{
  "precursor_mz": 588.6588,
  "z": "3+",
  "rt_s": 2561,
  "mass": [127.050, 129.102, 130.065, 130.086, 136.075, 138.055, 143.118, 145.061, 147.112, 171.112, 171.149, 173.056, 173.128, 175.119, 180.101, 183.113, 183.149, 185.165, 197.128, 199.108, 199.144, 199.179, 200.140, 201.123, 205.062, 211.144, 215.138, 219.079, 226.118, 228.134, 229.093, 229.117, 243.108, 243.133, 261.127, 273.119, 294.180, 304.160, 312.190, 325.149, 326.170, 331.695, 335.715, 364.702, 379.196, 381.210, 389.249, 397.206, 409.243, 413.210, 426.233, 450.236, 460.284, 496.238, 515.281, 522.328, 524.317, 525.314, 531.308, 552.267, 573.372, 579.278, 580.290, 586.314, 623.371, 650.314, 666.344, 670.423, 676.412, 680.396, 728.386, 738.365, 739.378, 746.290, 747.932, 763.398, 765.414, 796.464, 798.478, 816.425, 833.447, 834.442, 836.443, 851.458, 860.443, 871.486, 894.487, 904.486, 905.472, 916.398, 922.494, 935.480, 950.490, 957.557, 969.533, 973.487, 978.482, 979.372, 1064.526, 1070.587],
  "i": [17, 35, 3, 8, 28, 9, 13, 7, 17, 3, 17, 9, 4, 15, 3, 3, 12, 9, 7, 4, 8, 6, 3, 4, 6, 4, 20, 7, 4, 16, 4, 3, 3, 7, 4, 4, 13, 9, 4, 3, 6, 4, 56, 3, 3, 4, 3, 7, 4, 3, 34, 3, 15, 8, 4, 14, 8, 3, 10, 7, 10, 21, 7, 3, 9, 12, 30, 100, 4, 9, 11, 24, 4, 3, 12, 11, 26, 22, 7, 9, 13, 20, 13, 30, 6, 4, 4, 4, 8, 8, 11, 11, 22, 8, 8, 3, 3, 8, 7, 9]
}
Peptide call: GDPPTLLTGNGAPIANKK
Est. probability: 99%
Formula: C77H130N22O25 | Precursor mass error: -1.8 ppm | Intensity explained: 38% | Protein's organism: Nasonia vitripennis | Observed mass: 1762.955 Da | Order taken from the database: G1-D2, P4-L7, G9-N10, G11-A12, N16-K17
Fragment annotation:
m/z 670.423: y6
m/z 335.715: y6^2
m/z 129.102: y1-H2O
m/z 796.464: y16^2
m/z 834.442: b9-H2O
m/z 147.112: y1
m/z 460.284: y4
m/z 522.328: internal-PPTLL
m/z 294.180: internal-PTL-H2O
m/z 747.932: y15^2
m/z 531.308: y16^3
m/z 573.372: y5
m/z 1070.587: y11
m/z 623.371: internal-PPTLLT
m/z 173.056: b2
m/z 130.086: y1-NH3
m/z 969.533: y10
m/z 524.317: internal-PIANK
m/z 145.061: a2
m/z 798.478: y8
m/z 229.093: internal-GNG
m/z 226.118: internal-GAP
m/z 273.119: internal-TGN
m/z 312.190: internal-PTL
m/z 409.243: internal-PPTL
m/z 389.249: y3
m/z 243.108: internal-NGA

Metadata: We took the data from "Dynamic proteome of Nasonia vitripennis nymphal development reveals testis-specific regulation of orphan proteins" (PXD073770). Species sampled: Nasonia vitripennis. Proteins were cut into peptides with trypsin. Measured on Q Exactive HF.